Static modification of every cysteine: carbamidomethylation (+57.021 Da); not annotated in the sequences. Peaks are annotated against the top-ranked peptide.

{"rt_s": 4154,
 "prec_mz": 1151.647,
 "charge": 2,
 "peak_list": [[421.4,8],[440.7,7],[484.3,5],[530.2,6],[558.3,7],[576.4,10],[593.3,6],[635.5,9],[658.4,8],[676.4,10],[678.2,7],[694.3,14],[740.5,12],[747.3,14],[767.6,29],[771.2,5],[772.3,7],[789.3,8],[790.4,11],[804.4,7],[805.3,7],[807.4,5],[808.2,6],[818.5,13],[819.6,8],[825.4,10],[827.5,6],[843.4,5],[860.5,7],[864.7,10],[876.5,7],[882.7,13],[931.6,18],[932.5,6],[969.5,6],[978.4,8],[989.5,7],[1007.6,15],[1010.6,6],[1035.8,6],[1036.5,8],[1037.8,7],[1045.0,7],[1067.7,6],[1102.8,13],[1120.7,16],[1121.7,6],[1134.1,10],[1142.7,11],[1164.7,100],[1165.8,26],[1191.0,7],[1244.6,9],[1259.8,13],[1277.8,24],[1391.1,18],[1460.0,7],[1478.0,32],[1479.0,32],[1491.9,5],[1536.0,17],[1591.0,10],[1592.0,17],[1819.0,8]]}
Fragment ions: y4 (484.3); y7 (767.6); y8 (882.7); y9 (1010.6); y10 (1067.7); y11 (1164.7); y12 (1277.8); y13 (1391.1); y14 (1478.0); y15 (1591.0); b8 (825.4); b15 (1536.0); b18 (1819.0); y12-H2O (1259.8); y14-H2O (1460.0); b7-H2O (694.3); b8-H2O (807.4); b10-H2O (1007.6); b11-H2O (1120.7); p-H2O^2 (1142.7); y11+i (1165.8); y14+i (1479.0)
Best hit: TTSFGAFISLLPGKDGLLHISK (secure)
Calculated mass: 2301.2733 Da; Cleavages seen: 10 of 21; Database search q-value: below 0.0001; Order not fixed by the main ion series: T1-F7, G16-L18, H19-K22

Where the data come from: Origin (species): Cutibacterium granulosum DSM 20700. Digestion was done with trypsin. Instrument used: Orbitrap Fusion Lumos. Fragmentation used: CID. Low-resolution MS/MS; allow 0.5 m/z on fragment masses.